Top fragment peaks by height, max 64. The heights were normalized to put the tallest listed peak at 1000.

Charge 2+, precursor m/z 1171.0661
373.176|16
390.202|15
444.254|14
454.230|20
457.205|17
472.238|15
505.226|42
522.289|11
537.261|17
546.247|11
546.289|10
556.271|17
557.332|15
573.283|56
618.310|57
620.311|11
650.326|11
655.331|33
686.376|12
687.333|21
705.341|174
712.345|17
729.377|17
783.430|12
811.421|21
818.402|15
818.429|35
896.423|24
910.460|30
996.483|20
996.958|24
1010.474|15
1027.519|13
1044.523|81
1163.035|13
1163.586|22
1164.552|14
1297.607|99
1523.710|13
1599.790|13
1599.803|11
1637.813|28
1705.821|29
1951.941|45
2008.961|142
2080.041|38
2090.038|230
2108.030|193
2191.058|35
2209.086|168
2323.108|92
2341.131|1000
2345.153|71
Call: GGSTTAVANHNSSLPEISLDGVTN
Confidence: strong, 90%
Competing matches: none in contention
Precursor error: -0.7 ppm; Bond coverage: 11 of 23
What each peak is: 373.176 = y4-NH3, 390.202 = y4, 457.205 = b6-H2O, 505.226 = y5, 556.271 = b7-H2O, 618.310 = y6, 655.331 = int. PEISLD, 687.333 = y7-H2O, 705.341 = y7, 818.429 = y8, 896.423 = b10, 1010.474 = b11, 1044.523 = y10, 1297.607 = b14, 1523.710 = b16, 1705.821 = b18-H2O, 1951.941 = b20, 2008.961 = b21, 2080.041 = a22, 2108.030 = b22, 2191.058 = b23-H2O, 2209.086 = b23, 2341.131 = prec

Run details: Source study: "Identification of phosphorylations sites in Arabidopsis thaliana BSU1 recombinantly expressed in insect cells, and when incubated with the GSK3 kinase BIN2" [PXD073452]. Derived from Arabidopsis thaliana. Proteins were cut into peptides with chymotrypsin.